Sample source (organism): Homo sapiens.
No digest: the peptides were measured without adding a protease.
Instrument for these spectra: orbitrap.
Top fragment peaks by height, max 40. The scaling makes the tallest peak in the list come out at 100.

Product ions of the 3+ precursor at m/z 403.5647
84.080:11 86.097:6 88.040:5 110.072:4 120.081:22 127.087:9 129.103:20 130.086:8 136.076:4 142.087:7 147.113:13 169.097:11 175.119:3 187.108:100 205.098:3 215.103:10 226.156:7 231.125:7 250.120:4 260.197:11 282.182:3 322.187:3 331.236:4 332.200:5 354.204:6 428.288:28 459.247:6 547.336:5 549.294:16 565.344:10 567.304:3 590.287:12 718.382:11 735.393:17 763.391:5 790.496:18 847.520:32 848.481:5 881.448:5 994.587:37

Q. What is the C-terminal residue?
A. Lysine, symbol K.

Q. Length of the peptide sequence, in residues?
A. 11 residues.

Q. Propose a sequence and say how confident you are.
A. DVFGPKHPALK (99%)

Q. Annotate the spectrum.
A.
84.080,Imm-K-NH3
86.097,Imm-L/I
88.040,a1
110.072,Imm-H
120.081,Imm-F
129.103,y1-H2O
130.086,y1-NH3
147.113,y1
169.097,int(PA)
187.108,a2
205.098,int(FG)
215.103,b2
226.156,int(PK)
260.197,y2
282.182,int(PAL)
331.236,y3
332.200,y9+++
428.288,y4
547.336,y10++
565.344,y5
763.391,b7-H2O
790.496,y7
847.520,y8
994.587,y9
Likely co-fragmented peptide: DVNYKMHFR (3+, m/z 403.87): y1 175.119, y2 322.187, y3 459.247, y4 590.287, y5 718.382, y6 881.448